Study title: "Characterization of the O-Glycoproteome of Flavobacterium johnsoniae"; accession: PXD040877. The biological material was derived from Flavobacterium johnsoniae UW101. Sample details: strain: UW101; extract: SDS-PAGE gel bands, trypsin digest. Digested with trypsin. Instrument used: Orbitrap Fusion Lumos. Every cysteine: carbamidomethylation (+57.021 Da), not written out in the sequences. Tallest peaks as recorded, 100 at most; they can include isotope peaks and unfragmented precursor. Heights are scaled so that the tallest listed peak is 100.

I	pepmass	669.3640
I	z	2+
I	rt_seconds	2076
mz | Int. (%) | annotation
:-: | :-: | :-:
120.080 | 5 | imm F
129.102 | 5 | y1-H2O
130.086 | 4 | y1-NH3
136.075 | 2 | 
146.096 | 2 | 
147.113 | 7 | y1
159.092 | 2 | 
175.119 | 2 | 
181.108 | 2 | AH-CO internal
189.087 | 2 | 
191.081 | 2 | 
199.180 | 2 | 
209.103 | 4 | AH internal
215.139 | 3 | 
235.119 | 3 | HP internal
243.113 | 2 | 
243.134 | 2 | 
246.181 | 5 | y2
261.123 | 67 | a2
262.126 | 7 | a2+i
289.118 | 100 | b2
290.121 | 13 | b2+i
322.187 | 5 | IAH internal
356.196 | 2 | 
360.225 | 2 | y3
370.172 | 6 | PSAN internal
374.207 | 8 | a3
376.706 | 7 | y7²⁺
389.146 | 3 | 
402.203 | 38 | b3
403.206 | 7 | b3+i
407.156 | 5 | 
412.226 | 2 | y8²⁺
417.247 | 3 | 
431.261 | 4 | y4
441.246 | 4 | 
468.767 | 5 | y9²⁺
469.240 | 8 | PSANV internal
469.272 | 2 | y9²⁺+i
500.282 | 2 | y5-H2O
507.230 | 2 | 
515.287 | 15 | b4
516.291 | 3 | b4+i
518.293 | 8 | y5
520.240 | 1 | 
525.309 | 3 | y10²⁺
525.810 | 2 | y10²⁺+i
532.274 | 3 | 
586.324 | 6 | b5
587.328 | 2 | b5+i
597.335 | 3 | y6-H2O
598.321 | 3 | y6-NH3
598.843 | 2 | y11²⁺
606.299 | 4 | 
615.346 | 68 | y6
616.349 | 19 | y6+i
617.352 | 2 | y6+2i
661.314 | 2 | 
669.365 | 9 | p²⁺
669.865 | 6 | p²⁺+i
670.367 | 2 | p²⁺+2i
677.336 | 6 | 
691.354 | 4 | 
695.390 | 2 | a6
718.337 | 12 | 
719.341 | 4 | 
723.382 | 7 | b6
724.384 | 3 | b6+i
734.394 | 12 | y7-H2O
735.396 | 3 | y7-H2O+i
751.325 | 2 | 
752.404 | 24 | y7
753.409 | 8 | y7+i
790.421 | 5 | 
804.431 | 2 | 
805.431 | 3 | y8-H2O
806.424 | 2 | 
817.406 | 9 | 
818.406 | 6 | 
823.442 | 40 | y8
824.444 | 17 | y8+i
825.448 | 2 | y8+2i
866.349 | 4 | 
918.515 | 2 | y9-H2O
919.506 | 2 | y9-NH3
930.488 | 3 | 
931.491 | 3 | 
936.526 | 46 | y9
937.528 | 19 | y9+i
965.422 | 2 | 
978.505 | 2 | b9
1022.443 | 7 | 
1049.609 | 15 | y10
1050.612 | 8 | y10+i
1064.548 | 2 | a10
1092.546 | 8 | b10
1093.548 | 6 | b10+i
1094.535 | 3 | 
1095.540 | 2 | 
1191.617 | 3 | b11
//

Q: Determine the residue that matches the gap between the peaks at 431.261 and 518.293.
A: Peak-to-peak difference 87.032; matches serine (S), residue mass 87.032.

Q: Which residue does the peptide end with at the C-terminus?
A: Lysine (K)

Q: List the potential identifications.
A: (+26)-DFIIAHPSANVK - highly likely

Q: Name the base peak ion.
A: mz=289.118; ion=b2; description=the first 2 residues (DF), charge 1+

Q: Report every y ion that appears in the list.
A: y1, y2, y3, y4, y5, y6, y7, y8, y9, y10 and y11.

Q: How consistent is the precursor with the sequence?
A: Calculation gives m/z 669.3642, hence an error of -0.4 ppm.